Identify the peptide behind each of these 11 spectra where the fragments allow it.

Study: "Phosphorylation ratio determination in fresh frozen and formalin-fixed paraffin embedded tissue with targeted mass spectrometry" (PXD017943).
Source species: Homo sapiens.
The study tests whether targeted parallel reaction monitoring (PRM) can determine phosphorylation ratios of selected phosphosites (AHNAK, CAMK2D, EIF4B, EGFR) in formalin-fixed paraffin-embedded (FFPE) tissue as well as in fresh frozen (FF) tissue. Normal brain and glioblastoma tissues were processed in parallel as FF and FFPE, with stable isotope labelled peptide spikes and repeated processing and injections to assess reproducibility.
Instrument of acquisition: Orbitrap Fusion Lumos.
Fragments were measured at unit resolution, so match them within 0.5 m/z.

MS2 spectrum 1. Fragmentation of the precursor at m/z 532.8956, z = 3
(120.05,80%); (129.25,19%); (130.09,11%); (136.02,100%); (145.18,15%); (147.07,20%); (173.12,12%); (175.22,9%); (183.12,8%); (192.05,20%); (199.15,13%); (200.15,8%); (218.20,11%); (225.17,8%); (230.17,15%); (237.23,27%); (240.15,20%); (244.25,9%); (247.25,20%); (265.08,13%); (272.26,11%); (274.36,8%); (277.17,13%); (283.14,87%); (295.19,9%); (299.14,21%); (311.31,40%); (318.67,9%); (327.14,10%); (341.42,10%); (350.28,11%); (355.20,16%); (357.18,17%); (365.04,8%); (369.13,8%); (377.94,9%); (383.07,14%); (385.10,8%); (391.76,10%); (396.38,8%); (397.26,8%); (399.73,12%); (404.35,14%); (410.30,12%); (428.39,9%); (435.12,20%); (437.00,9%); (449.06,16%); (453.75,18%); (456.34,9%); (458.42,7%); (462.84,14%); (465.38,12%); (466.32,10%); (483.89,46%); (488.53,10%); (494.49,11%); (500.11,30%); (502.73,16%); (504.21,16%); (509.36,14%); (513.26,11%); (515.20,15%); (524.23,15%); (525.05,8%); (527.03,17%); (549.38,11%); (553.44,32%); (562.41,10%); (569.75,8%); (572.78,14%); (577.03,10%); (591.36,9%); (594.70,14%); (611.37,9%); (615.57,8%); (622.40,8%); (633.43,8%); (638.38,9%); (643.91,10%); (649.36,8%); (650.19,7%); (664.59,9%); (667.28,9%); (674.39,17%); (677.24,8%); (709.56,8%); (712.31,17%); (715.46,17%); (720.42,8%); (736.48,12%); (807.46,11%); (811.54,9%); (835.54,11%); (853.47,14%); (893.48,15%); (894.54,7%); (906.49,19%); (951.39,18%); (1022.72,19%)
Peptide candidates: {"FYYTAGSSS(+79.97)PTHAK": "high"}
Matched intensity: 36%
Bond coverage: 10 of 13
Marked peaks: imm. F = 120.05, imm. Y = 136.02, y1 = 147.07, y2 = 218.20, a2 = 283.14, b2 = 311.31, y3 = 355.20, y7++ = 404.35, y4 = 456.34, y13+++ = 483.89, precursor-H3PO4+++ = 500.11, y5 = 553.44, y11++ or b10-H2O++ = 562.41, b11-H3PO4++ = 572.78, y6-H3PO4 = 622.40, y12++ = 643.91, y6 = 720.42, y7 = 807.46, y9 = 951.39

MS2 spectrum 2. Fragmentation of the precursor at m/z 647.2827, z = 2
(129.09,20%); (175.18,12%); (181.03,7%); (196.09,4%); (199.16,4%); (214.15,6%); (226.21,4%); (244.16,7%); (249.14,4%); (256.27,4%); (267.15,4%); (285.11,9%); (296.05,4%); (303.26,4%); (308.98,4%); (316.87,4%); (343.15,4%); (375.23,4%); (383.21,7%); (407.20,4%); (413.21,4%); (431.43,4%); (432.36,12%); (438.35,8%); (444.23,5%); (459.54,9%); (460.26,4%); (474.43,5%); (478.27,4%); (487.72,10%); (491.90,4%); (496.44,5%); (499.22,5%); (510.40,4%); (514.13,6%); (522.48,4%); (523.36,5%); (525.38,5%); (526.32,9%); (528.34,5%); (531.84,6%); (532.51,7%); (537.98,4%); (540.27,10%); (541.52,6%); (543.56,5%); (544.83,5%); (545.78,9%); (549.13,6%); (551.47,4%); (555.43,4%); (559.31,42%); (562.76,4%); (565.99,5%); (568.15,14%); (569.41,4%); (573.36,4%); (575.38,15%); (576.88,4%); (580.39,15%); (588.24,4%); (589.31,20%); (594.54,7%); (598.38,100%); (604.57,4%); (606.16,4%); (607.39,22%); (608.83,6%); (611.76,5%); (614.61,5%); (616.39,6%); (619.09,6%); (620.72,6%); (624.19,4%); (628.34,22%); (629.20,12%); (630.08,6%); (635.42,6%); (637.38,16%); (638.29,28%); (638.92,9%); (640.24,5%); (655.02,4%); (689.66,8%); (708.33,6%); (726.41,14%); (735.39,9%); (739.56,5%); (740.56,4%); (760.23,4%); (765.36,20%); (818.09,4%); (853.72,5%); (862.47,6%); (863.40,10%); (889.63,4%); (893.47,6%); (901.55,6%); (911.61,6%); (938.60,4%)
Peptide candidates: {"GSSAQHS(+79.97)PSSLR": "high", "GSSAQHSPS(+79.97)SLR": "very low"}
Matched intensity: 46%
Bond coverage: 7 of 11
Marked peaks (first sequence): y1 = 175.18, b3-H2O = 214.15, b4-H2O = 285.11, b4 = 303.26, y3 = 375.23, b5-H2O = 413.21, y7++ = 432.36, y10-H3PO4++ = 526.32, a6 = 540.27, y5 = 559.31, b6 = 568.15, y10++ = 575.38, precursor-H3PO4++ = 598.38, y6-H3PO4 = 628.34, y6-H3PO4 isotope = 629.20, b7-H3PO4 = 637.38, precursor-H2O++ = 638.29, y6-H2O = 708.33, y6 = 726.41, b7 = 735.39, y7-H3PO4 = 765.36, y7 = 863.40, y8-H3PO4 = 893.47

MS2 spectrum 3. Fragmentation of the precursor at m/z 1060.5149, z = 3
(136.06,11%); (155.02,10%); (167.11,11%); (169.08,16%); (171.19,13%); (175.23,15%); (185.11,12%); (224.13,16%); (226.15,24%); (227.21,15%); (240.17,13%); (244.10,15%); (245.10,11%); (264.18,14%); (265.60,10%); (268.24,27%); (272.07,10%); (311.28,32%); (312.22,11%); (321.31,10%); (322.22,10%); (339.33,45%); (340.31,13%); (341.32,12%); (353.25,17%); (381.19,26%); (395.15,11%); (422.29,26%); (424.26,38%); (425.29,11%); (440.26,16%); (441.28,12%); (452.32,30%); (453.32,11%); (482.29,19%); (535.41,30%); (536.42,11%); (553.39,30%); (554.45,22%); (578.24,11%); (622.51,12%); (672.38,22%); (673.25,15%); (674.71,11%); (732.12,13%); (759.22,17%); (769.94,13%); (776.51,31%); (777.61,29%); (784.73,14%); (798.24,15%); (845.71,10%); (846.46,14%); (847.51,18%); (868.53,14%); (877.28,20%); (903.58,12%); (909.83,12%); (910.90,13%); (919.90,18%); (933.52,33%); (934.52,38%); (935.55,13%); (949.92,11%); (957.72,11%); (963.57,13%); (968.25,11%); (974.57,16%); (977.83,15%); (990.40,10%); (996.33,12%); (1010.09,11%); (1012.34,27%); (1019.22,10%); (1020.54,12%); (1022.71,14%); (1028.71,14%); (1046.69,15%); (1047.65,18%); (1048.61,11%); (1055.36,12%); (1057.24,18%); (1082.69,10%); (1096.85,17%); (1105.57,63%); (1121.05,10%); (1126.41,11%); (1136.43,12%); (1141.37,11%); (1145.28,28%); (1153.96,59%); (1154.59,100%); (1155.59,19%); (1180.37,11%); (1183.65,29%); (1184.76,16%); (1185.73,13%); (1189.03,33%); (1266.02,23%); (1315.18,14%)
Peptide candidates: {"APGLITPGSPPPAQQNQY(+79.97)VHISSSPQNTGR": "low", "APGLITPGS(+79.97)PPPAQQNQYVHISSSPQNTGR": "very low", "APGLITPGSPPPAQQNQYVHIS(+79.97)SSPQNTGR": "very low"}
Marked peaks (first sequence): b2 = 169.08, y1 = 175.23, b3 = 226.15, a4 = 311.28, b4 = 339.33, b5 = 452.32, b5 isotope = 453.32, b6-H2O = 535.41, b6-H2O isotope = 536.42, b6 = 553.39, y6 = 672.38, b9-H2O = 776.51, y8 = 846.46, y9 = 933.52, y10 = 1046.69, y20++ = 1145.28, y11 = 1183.65, y11 isotope = 1184.76

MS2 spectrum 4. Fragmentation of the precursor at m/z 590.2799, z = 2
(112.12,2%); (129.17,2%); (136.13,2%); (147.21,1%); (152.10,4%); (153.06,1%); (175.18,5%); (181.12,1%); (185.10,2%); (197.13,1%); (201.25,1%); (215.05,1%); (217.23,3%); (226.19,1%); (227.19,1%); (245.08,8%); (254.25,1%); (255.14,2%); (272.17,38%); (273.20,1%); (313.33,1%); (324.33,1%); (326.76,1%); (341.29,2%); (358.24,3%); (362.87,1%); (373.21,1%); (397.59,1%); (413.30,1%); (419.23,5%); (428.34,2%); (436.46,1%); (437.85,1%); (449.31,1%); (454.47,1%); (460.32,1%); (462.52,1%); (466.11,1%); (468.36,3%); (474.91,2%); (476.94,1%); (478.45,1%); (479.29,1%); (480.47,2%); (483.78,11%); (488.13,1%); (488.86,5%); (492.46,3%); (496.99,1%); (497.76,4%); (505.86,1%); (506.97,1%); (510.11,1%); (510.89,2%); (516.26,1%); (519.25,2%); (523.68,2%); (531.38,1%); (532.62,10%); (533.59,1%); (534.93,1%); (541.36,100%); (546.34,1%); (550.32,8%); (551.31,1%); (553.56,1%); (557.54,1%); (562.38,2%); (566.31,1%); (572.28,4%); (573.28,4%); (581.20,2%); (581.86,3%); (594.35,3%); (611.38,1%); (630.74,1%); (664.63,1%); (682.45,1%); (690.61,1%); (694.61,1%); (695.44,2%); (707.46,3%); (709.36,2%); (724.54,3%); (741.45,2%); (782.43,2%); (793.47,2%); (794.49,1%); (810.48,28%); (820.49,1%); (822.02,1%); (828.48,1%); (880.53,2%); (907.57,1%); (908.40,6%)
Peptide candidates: {"LINGAAS(+79.97)SNPR": "low", "LINGAASS(+79.97)NPR": "low"}
Marked peaks (first sequence): y1 = 175.18, y2 = 272.17, b3 = 341.29, precursor-H3PO4++ = 541.36, b7 = 707.46, y8-H3PO4 = 741.45, b9-H3PO4 = 810.48, b9 = 908.40

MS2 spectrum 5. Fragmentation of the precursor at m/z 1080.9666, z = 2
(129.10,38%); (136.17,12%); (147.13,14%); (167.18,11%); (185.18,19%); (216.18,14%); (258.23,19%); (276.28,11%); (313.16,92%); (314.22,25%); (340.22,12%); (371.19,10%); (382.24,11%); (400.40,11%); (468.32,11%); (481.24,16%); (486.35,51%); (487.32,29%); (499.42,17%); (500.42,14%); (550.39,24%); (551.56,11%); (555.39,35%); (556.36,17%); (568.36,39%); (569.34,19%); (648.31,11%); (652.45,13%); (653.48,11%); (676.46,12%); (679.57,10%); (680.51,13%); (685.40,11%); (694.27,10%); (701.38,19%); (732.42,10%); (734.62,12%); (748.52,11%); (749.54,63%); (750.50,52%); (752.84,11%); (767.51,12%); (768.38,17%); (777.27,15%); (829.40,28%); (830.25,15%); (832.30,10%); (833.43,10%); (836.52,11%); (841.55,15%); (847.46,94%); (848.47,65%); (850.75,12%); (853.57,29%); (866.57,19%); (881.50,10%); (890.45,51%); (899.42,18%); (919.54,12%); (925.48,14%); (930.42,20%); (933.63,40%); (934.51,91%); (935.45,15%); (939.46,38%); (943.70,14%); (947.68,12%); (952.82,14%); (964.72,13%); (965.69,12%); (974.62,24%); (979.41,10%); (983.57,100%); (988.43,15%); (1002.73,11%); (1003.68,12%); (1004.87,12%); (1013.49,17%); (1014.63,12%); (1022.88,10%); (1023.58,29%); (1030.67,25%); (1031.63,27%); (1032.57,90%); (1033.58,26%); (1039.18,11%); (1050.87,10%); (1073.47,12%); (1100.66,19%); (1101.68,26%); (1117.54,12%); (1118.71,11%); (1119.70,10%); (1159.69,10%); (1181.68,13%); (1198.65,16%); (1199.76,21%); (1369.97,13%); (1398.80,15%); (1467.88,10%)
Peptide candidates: {"VSPSKS(+79.97)PSLS(+79.97)PSPPS(+79.97)PLEK": "low", "VSPSKS(+79.97)PSLSPS(+79.97)PPS(+79.97)PLEK": "very low", "VSPSKS(+79.97)PS(+79.97)LSPSPPS(+79.97)PLEK": "very low", "VS(+79.97)PSKSPSLS(+79.97)PSPPS(+79.97)PLEK": "very low"}
Marked peaks (first sequence): y1-H2O = 129.10, y1 = 147.13, y2-H2O = 258.23, y2 = 276.28, b4 = 371.19, y4-H2O = 468.32, y4 = 486.35, b5 = 499.42, y5-H3PO4 = 555.39, y5-H3PO4 isotope = 556.36, b6-H3PO4 = 568.36, b6-H3PO4 isotope = 569.34, b6-H2O = 648.31, y6-H3PO4 = 652.45, y6-H2O = 732.42, y13++ = 748.52, y7-H3PO4 = 749.54, y8-H3PO4 = 836.52, y7 = 847.46, y7 isotope = 848.47, y16-H3PO4++ = 890.45, y9-H3PO4 = 933.63, y8 = 934.51, y8 isotope = 935.45, y16++ = 939.46, y9-H2O = 1013.49, y9-H2O isotope = 1014.63, y9 or y18++ = 1031.63, y10-H3PO4 = 1100.66, y10 = 1198.65, y12 = 1398.80

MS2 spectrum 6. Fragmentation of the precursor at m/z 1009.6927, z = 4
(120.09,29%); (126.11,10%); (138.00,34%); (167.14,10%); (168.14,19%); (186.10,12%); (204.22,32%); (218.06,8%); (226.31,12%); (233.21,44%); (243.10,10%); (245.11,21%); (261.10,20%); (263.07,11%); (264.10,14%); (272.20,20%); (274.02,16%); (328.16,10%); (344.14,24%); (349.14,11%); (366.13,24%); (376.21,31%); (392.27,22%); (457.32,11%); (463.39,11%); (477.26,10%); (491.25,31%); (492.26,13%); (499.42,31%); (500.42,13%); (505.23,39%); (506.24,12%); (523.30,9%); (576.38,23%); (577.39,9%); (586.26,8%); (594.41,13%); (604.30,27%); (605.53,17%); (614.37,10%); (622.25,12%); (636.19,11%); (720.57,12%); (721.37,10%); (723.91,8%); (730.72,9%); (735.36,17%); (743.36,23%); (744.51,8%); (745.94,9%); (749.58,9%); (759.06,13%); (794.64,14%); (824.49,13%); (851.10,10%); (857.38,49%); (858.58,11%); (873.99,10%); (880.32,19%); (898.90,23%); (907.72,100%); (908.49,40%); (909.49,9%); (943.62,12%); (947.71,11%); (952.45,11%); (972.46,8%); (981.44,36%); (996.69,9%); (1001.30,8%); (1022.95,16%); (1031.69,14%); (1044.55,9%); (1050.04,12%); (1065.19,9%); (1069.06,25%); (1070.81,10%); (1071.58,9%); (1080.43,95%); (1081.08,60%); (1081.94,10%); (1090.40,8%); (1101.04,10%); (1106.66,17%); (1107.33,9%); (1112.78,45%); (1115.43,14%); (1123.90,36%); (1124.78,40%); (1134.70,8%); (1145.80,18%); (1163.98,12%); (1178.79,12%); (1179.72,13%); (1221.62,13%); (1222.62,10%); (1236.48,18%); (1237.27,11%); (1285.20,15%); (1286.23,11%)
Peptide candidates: {"IFDEVMGC(+57.02)FSDS(+79.97)PPQSPTFPEAGHTSLYDEDKVPR": "moderate", "IFDEVMGC(+57.02)FS(+79.97)DSPPQSPTFPEAGHTSLYDEDKVPR": "very low", "IFDEVMGC(+57.02)FSDSPPQS(+79.97)PTFPEAGHTSLYDEDKVPR": "very low"}
Marked peaks (first sequence): imm. F = 120.09, a2 = 233.21, b2 = 261.10, y2 = 272.20, b3 = 376.21, y4 = 499.42, y4 isotope = 500.42, b4 = 505.23, b4 isotope = 506.24, b5-H2O = 586.26, b5 = 604.30, y5 = 614.37, b6 = 735.36, y6 = 743.36, y6 isotope = 744.51, y13++ = 759.06, y16++ = 907.72, b8 = 952.45, y17++ = 981.44, y18++ = 1031.69, y19++ = 1080.43, y20++ = 1123.90, y9 = 1134.70, y10 = 1221.62, y10 isotope = 1222.62

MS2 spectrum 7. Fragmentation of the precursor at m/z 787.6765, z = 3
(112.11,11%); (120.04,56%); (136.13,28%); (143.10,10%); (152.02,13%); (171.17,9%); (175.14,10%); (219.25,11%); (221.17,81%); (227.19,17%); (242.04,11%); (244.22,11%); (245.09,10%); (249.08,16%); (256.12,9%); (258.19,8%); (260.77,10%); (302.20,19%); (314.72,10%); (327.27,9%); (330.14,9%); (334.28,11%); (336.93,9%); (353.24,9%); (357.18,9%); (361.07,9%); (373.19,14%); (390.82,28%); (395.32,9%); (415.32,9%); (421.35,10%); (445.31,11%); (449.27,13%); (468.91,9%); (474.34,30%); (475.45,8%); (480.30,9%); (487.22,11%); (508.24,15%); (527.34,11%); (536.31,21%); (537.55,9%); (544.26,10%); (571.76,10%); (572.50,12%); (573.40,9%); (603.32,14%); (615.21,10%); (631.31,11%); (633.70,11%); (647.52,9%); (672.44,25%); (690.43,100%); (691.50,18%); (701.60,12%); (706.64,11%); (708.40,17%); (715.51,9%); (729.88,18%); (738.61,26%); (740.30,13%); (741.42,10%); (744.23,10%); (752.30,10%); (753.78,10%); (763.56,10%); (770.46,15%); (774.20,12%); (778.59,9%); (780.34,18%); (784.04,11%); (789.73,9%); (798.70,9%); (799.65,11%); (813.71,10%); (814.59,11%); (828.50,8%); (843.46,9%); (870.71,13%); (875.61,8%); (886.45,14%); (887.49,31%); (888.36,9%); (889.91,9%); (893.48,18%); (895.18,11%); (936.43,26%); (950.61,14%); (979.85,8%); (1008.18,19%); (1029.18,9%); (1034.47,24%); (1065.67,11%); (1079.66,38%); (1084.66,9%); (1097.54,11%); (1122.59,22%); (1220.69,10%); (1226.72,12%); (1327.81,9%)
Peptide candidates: {"TFPGFFSPM(+15.99)LGEFVSETES(+79.97)R": "moderate", "TFPGFFSPM(+15.99)LGEFVSET(+79.97)ESR": "very low"}
Marked peaks (first sequence): imm. F = 120.04, y1 = 175.14, a2 = 221.17, y2-H3PO4 = 244.22, b2 = 249.08, y3-H3PO4 = 373.19, y4-H3PO4 = 474.34, y4-H3PO4 isotope = 475.45, y5-H3PO4 = 603.32, y6-H3PO4 = 690.43, y6-H3PO4 isotope = 691.50, y7 = 887.49, y7 isotope = 888.36, y8-H3PO4 = 936.43, y8 = 1034.47

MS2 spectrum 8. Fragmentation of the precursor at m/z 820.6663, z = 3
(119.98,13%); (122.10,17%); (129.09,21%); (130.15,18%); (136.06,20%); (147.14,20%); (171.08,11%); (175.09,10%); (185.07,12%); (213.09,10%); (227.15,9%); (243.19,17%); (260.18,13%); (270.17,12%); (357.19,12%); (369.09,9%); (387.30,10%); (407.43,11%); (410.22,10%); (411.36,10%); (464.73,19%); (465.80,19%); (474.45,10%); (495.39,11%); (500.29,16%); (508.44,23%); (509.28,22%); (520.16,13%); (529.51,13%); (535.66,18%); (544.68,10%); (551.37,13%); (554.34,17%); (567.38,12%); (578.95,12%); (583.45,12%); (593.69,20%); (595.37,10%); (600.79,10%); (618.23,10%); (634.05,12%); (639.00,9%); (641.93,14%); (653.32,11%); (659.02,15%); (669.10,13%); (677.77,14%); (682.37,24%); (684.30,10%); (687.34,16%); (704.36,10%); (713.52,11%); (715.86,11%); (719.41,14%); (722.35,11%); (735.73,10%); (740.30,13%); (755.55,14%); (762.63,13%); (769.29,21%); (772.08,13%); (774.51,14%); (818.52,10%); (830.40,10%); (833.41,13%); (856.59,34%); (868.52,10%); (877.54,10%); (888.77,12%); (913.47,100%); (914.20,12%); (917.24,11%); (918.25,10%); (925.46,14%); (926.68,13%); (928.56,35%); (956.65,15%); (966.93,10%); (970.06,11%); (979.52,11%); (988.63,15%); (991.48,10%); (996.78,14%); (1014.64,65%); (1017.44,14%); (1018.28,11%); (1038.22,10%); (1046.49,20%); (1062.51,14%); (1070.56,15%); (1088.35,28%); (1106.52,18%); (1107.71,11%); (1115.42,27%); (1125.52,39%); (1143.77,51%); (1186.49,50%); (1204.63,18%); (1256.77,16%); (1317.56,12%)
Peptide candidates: {"HS(+79.97)SQT(+79.97)SEESAIETGSSSSTFIK": "very low", "HS(+79.97)SQTS(+79.97)EESAIETGSSSSTFIK": "very low", "HSS(+79.97)QT(+79.97)SEESAIETGSSSSTFIK": "very low", "HS(+79.97)S(+79.97)QTSEESAIETGSSSSTFIK": "very low"}
Marked peaks (first sequence): y1 = 147.14, y2 = 260.18, y3 = 407.43, b7-H3PO4++ = 410.22, y4 = 508.44, b4 = 520.16, b9++ = 567.38, y5 = 595.37, y6 = 682.37, b5-NH3 = 684.30, b13++ = 774.51, y8 = 856.59, y9 = 913.47, b7 = 917.24, y10 = 1014.64, b8 = 1046.49, b10-H3PO4 = 1106.52, b10-H3PO4 isotope = 1107.71, b9-H2O = 1115.42, y11 = 1143.77, b10-H2O = 1186.49, y12 = 1256.77, b11 = 1317.56

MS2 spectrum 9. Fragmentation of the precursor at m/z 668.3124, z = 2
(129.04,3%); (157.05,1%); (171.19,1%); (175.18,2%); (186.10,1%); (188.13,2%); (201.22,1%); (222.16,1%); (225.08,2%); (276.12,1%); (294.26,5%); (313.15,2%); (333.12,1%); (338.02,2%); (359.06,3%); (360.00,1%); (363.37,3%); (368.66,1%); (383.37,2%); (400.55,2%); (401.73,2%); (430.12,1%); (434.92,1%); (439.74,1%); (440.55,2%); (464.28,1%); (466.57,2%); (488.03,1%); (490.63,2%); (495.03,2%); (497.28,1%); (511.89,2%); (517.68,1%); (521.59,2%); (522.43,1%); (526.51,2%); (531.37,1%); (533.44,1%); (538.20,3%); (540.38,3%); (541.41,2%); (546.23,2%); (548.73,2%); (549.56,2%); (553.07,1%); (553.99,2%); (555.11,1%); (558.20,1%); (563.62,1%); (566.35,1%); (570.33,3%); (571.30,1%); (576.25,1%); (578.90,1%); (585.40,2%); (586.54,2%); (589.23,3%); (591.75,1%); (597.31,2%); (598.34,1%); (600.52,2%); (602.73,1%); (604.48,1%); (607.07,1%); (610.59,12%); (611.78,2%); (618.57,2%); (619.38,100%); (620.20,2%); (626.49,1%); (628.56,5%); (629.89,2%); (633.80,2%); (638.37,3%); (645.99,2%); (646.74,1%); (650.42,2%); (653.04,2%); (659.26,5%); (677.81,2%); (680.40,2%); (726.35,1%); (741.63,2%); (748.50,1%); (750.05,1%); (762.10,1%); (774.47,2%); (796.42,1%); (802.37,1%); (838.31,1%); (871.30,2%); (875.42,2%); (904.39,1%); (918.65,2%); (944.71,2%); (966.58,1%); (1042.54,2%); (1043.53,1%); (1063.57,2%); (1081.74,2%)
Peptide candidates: {"RHS(+79.97)TSSLSPQR": "moderate", "RHST(+79.97)SSLSPQR": "very low", "RHSTSS(+79.97)LSPQR": "very low", "RHSTS(+79.97)SLSPQR": "very low"}
Marked peaks (first sequence): b2 = 294.26, b3-H3PO4 = 363.37, y3 = 400.55, y5 = 600.52, precursor-H3PO4++ = 619.38, b6-H3PO4 = 638.37

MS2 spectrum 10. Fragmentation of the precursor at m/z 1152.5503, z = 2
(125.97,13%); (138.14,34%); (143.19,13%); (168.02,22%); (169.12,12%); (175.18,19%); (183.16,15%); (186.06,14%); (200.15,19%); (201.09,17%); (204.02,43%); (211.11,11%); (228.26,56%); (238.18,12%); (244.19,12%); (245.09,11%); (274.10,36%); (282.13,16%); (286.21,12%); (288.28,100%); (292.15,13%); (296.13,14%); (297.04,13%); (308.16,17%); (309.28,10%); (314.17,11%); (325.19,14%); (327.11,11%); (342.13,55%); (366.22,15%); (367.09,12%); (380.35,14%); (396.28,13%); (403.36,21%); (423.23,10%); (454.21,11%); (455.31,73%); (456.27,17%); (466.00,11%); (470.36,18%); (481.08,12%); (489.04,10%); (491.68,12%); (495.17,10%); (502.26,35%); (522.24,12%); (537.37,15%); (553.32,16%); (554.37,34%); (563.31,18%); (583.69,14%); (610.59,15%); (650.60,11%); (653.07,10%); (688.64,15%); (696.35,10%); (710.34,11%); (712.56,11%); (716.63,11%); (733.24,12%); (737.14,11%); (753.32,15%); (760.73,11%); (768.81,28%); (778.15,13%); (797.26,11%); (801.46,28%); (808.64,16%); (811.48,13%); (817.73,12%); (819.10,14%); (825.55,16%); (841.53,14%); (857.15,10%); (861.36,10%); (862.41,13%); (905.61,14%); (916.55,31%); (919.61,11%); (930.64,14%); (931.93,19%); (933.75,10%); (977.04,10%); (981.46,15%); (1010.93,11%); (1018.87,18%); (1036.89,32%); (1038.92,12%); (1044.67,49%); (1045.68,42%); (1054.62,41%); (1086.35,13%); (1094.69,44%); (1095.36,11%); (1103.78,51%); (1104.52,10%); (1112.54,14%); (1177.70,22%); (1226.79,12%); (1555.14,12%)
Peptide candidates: {"NLNLVSS(+79.97)TAS(+79.97)IKDLADVDLR": "very low", "NLNLVS(+79.97)STAS(+79.97)IKDLADVDLR": "very low", "NLNLVSST(+79.97)AS(+79.97)IKDLADVDLR": "very low", "NLNLVSS(+79.97)T(+79.97)ASIKDLADVDLR": "very low"}
Marked peaks (first sequence): y1 = 175.18, a2 = 200.15, b2-NH3 = 211.11, b2 = 228.26, y2 = 288.28, a3 = 314.17, b3-NH3 = 325.19, b3 = 342.13, y3 = 403.36, b4 = 455.31, b4 isotope = 456.27, y4 = 502.26, b5-NH3 = 537.37, b5 = 554.37, y7 = 801.46, b8-H3PO4 = 811.48, y8 = 916.55, y9 = 1044.67, precursor-H3PO4++ = 1103.78, y11-H3PO4 = 1226.79

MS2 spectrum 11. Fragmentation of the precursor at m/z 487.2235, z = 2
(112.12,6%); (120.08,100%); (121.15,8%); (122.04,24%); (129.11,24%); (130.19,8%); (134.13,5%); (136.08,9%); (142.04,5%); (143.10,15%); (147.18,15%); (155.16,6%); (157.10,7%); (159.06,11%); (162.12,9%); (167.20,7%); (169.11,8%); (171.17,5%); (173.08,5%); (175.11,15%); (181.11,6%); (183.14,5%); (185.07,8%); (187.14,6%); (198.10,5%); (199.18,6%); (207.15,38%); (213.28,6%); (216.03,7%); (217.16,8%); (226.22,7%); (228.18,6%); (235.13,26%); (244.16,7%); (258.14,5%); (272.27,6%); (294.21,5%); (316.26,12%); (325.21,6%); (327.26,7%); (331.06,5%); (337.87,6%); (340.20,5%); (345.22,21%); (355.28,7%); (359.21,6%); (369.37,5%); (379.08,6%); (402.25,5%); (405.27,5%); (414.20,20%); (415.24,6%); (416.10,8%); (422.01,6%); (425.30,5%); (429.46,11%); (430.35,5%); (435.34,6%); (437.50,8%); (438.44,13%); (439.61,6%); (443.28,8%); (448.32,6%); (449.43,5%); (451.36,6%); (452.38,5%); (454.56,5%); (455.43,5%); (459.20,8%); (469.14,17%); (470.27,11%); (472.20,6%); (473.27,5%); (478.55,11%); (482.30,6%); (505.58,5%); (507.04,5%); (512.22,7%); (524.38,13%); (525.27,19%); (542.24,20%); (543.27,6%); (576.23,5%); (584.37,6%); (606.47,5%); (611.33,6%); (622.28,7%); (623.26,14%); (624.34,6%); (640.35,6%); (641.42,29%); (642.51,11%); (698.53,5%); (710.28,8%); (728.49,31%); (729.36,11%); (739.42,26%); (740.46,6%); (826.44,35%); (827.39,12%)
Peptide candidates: {"FSVQS(+79.97)PTK": "high", "FSVQSPT(+79.97)K": "very low"}
Matched intensity: 35%
Bond coverage: 6 of 7
Marked peaks (first sequence): y1-H2O = 129.11, y1 = 147.18, a2 = 207.15, b2-H2O = 217.16, b2 = 235.13, b3-H2O = 316.26, y3-H2O = 327.26, y3 = 345.22, precursor-H3PO4++ = 438.44, precursor-H2O++ = 478.55, y4 = 512.22, b5-H2O = 611.33, y5-H2O = 622.28, y5-NH3 = 623.26, y5-NH3 isotope = 624.34, y5 = 640.35, y6-H3PO4 = 641.42, y6-H3PO4 isotope = 642.51, y7-H3PO4 = 728.49, y6 = 739.42, y6 isotope = 740.46, y7 = 826.44, b7 = 827.39